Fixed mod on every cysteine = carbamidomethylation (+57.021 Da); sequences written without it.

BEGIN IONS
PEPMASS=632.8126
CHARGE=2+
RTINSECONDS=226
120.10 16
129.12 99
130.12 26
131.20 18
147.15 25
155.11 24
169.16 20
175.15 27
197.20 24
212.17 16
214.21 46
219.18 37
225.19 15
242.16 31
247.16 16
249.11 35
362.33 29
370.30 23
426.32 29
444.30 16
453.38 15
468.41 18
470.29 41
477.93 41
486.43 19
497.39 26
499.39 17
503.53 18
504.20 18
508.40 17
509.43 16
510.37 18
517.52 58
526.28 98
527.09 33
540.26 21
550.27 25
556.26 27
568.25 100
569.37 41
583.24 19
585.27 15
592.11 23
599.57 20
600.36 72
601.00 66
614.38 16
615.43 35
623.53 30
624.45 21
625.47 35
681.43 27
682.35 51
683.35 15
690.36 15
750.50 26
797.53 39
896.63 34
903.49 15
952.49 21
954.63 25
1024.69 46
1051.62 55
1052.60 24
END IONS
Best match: VNPGFGHGHSQK - confident
Formula: C55H81N19O16; Theoretical neutral mass: 1263.6109 Da; Intensity explained: 31%; Bond coverage: 7 of 11; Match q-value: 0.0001
Fragment assignments:
* 147.15 = y1
* 362.33 = y3
* 499.39 = y4
* 556.26 = y5
* 750.50 = y7
* 954.63 = y9
* 477.93 = y9^2
* 1051.62 = y10
* 526.28 = y10^2
* 214.21 = b2
* 903.49 = b9
* 129.12 = y1-H2O
* 197.20 = b2-NH3
* 497.39 = b5-H2O
* 623.53 = precursor-H2O^2
* 120.10 = immonium F
* 1052.60 = y10 M+1

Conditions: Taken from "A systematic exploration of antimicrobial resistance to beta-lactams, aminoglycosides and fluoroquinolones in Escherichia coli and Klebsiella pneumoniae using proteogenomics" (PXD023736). The sample originates from Escherichia coli. Digested with trypsin. Spectra from Orbitrap Fusion Lumos, fragmentation method HCD. Fragment tolerance: 0.5 m/z.